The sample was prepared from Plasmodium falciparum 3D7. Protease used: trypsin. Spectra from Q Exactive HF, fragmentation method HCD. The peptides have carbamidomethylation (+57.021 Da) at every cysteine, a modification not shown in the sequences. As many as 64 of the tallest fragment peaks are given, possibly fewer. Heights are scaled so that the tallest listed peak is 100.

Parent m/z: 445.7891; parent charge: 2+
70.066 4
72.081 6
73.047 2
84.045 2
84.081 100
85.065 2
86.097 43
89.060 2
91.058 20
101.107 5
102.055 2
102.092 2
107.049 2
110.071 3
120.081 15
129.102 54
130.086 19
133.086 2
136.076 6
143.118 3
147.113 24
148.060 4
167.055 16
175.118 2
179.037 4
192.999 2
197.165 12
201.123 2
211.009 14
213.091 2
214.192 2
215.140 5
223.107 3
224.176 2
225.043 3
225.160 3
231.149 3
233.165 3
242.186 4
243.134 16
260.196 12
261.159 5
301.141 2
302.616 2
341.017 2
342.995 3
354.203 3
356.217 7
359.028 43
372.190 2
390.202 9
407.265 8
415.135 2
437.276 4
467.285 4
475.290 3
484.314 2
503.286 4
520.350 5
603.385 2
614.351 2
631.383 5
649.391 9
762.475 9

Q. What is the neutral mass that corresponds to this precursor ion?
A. It comes to 889.564 Da, via (m/z − 1.00728) × 2.

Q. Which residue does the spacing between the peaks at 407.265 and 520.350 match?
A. The residue mass of leucine or isoleucine (L/I) is 113.084, which matches the gap of 113.085.

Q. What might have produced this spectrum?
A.
  KIELFLK (confidence 99%)

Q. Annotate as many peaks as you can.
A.
ion	m/z
imm(E-H2O)	84.05
imm(K-NH3)	84.08
imm(L/I)	86.10
a1	101.11
imm(E)	102.06
imm(F)	120.08
y1-H2O	129.10
y1-NH3	130.09
y1	147.11
a2	214.19
b2-H2O	224.18
b2-NH3	225.16
b2	242.19
y2	260.20
b3-NH3	354.20
IEL internal	356.22
ELF-H2O internal	372.19
ELF internal	390.20
y3	407.27
prec-NH3++	437.28
b4-NH3	467.29
b4	484.31
IELF internal	503.29
y4	520.35
a5	603.39
b5-NH3	614.35
b5	631.38
y5	649.39
y6	762.48

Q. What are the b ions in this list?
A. b2, b4 and b5.

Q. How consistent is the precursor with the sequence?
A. We calculate m/z 445.7891, so the error is 0.0 ppm.